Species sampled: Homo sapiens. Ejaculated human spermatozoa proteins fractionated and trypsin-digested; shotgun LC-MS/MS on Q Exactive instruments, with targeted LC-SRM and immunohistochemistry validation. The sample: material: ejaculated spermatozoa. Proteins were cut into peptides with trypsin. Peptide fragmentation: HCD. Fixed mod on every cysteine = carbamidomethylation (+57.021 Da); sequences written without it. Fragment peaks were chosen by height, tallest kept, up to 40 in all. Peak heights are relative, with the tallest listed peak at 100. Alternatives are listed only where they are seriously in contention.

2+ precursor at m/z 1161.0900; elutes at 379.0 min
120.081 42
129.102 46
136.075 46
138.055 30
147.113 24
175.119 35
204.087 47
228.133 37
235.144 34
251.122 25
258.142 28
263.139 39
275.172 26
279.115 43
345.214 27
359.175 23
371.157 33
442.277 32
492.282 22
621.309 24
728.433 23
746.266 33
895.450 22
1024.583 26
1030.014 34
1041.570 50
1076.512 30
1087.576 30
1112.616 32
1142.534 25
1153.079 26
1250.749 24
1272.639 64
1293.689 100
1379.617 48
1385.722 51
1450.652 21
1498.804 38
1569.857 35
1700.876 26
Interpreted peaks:
y1	147.113
y2	275.172
y9	1041.570
y10	1112.616
y11	1272.639
y12	1385.722
y13	1498.804
y14	1569.857
y15	1700.876
b2	263.139
b5	621.309
y1-H2O	129.102
y2-NH3	258.142
a2	235.144
LNM internal	359.175
imm Y	136.075
First choice: YVLNMMALLCAPVRDEAVQK [confident]
Mods: only the fixed ones
Calculated monoisotopic mass: 2320.1742 Da
Share of listed intensity explained: 42%
Backbone bonds with an ion: 10 of 19
Protein: T-complex protein 11 homolog (TCP11, Q8WWU5)
Residues: 162-181
Taxon: Homo sapiens
Observed mass: 2320.165 Da